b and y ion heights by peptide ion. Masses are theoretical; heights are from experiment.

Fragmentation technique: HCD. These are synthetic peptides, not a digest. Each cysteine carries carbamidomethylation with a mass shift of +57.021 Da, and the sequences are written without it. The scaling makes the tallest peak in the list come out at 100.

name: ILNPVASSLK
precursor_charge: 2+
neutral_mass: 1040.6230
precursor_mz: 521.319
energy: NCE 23
ions:
  147.113: 2  # y1+
  227.175: 48  # b2+
  341.218: 30  # b3+
  351.213: 8  # y7++
  408.235: 35  # y8++
  434.261: 2  # y4+
  464.777: 5  # y9++
  505.298: 4  # y5+
  604.366: 3  # y6+
  701.419: 80  # y7+
  815.462: 100  # y8+
  928.546: 12  # y9+

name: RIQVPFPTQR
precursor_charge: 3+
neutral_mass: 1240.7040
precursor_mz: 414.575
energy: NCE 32
ions:
  175.119: 8  # y1+
  199.629: 3  # b3++
  249.163: 1  # b4++
  251.143: 11  # y4++
  270.192: 7  # b2+
  303.178: 4  # y2+
  398.251: 44  # b3+
  404.225: 13  # y3+
  497.319: 100  # b4+
  501.278: 98  # y4+
  648.346: 9  # y5+
  741.441: 6  # b6+
  745.399: 15  # y6+

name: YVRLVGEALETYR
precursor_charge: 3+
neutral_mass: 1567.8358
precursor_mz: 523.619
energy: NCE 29
ions:
  175.119: 9  # y1+
  263.139: 2  # b2+
  316.200: 1  # b5++
  338.182: 9  # y2+
  341.182: 12  # y5++
  344.711: 1  # b6++
  376.701: 2  # y6++
  409.232: 10  # b7++
  419.240: 3  # b3+
  439.230: 47  # y3+
  444.751: 11  # b8++
  501.293: 1  # b9++
  532.324: 5  # b4+
  568.273: 100  # y4+
  631.393: 12  # b5+
  653.859: 10  # y11++
  681.357: 35  # y5+
  688.414: 10  # b6+
  703.394: 5  # y12++
  752.394: 15  # y6+
  817.457: 32  # b7+
  881.436: 1  # y7+
  888.494: 48  # b8+
  938.458: 5  # y8+
  1001.578: 6  # b9+

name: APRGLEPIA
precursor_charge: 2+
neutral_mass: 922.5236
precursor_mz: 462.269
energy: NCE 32
ions:
  169.097: 5  # b2+
  203.139: 2  # y2+
  300.192: 8  # y3+
  312.677: 9  # b6++
  325.198: 2  # b3+
  361.203: 78  # b7++
  417.745: 2  # b8++
  495.304: 18  # b5+
  624.346: 100  # b6+
  721.399: 15  # b7+
  834.483: 4  # b8+

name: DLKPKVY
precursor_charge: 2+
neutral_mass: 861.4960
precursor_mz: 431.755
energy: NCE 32
ions:
  182.081: 70  # y1+
  229.118: 9  # b2+
  281.150: 13  # y2+
  317.700: 11  # y5++
  341.218: 10  # b6++
  357.213: 3  # b3+
  374.242: 9  # y6++
  409.245: 18  # y3+
  454.266: 3  # b4+
  506.297: 100  # y4+
  582.361: 11  # b5+
  634.392: 47  # y5+
  681.429: 15  # b6+
  747.476: 2  # y6+

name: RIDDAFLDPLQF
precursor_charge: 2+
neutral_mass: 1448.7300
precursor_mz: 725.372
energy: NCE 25
ions:
  166.086: 4  # y1+
  294.145: 29  # y2+
  385.219: 1  # b3+
  407.229: 2  # y3+
  416.222: 3  # b7++
  473.735: 8  # b8++
  500.246: 4  # b4+
  504.282: 29  # y4+
  522.261: 54  # b9++
  571.283: 6  # b5+
  578.803: 5  # b10++
  619.309: 9  # y5+
  642.833: 7  # b11++
  718.352: 12  # b6+
  732.393: 1  # y6+
  831.436: 27  # b7+
  946.463: 100  # b8+
  1043.516: 3  # b9+
  1156.600: 44  # b10+
  1284.658: 3  # b11+

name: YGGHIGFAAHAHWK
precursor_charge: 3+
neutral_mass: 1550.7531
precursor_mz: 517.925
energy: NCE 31
ions:
  147.113: 51  # y1+
  221.092: 31  # b2+
  271.148: 2  # y4++
  278.114: 10  # b3+
  293.143: 2  # b6++
  333.192: 88  # y2+
  339.677: 78  # y5++
  366.677: 4  # b7++
  375.196: 29  # y6++
  402.195: 5  # b8++
  410.714: 25  # y7++
  415.172: 66  # b4+
  470.251: 49  # y3+
  484.248: 25  # y8++
  506.243: 45  # b10++
  512.759: 100  # y9++
  528.257: 40  # b5+
  541.288: 86  # y4+
  541.762: 21  # b11++
  569.301: 74  # y10++
  585.278: 16  # b6+
  610.291: 42  # b12++
  637.831: 26  # y11++
  666.341: 25  # y12++
  678.347: 54  # y5+
  694.852: 79  # y13++
  703.331: 9  # b13++
  732.346: 24  # b7+
  749.384: 29  # y6+
  803.383: 30  # b8+
  820.421: 25  # y7+
  874.421: 35  # b9+
  967.490: 8  # y8+
  1011.480: 6  # b10+
  1024.511: 39  # y9+
  1082.517: 21  # b11+
  1137.595: 11  # y10+
  1219.576: 1  # b12+

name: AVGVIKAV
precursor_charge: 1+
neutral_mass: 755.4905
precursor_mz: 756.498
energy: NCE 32
ions:
  171.113: 12  # b2+
  228.134: 42  # b3+
  317.218: 49  # y3+
  327.203: 100  # b4+
  430.302: 21  # y4+
  440.287: 27  # b5+
  568.382: 7  # b6+
  586.392: 7  # y6+
  639.419: 41  # b7+

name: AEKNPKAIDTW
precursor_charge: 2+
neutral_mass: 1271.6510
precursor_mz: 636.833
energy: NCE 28
ions:
  201.087: 25  # b2+
  205.097: 100  # y1+
  306.145: 87  # y2+
  329.182: 18  # b3+
  370.208: 3  # b7++
  421.172: 10  # y3+
  426.751: 5  # b8++
  443.225: 73  # b4+
  484.264: 17  # b9++
  534.256: 5  # y4+
  534.788: 35  # b10++
  536.793: 72  # y9++
  540.278: 3  # b5+
  601.314: 12  # y10++
  605.293: 8  # y5+
  668.373: 12  # b6+
  733.388: 12  # y6+
  739.410: 17  # b7+
  830.441: 98  # y7+
  852.494: 48  # b8+
  944.484: 50  # y8+
  967.521: 73  # b9+
  1068.568: 58  # b10+
  1072.579: 22  # y9+

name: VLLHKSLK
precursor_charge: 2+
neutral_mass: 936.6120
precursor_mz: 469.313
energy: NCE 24
ions:
  147.113: 26  # y1+
  213.160: 61  # b2+
  260.197: 4  # y2+
  306.695: 3  # y5++
  347.229: 9  # y3+
  363.237: 61  # y6++
  419.779: 61  # y7++
  463.303: 4  # b4+
  475.324: 16  # y4+
  612.383: 58  # y5+
  678.430: 3  # b6+
  725.467: 100  # y6+
  791.514: 13  # b7+
  838.551: 12  # y7+